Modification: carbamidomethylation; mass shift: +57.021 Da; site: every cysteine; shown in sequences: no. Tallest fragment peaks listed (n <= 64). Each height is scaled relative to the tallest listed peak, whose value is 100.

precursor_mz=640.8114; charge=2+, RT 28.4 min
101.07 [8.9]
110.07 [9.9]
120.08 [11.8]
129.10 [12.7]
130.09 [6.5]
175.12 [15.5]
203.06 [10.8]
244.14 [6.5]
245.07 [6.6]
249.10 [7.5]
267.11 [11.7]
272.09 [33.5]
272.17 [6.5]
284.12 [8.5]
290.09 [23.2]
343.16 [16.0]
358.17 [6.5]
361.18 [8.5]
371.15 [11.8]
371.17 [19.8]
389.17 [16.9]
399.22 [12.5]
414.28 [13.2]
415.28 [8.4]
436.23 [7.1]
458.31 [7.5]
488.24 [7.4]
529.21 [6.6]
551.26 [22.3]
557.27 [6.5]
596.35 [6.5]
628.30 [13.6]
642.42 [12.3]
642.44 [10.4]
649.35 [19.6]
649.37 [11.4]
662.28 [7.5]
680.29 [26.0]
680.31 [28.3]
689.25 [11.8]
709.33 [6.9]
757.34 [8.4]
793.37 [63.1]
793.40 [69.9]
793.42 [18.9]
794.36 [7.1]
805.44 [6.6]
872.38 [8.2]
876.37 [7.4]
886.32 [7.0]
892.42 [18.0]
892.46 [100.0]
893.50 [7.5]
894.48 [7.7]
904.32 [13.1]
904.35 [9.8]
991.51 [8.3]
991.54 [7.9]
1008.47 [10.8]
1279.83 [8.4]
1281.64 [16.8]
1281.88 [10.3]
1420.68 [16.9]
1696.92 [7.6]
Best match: SDSVVIEDNFR - 99%
Backbone bonds with an ion: 8 of 10 | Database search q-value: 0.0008 | Protein: Hypoxanthine phosphoribosyltransferase (MS3_00008015, A0A922LH80) | Location: 8-18 | Species: Schistosoma haematobium | Measured neutral mass: 1279.608 Da
Assignments: 120.08 [immonium F], 175.12 [y1], 203.06 [b2], 272.09 [b3-18], 290.09 [b3], 371.15 [b4-18], 389.17 [b4], 436.23 [y3], 488.24 [b5], 551.26 [y4], 662.28 [y5-18], 680.29 [y5], 793.40 [y6], 892.46 [y7], 991.51 [y8]

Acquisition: Organism(s): Schistosoma haematobium. Sample conditions: strain: Egyptian strain. The digestion used trypsin. Recorded on TripleTOF 5600.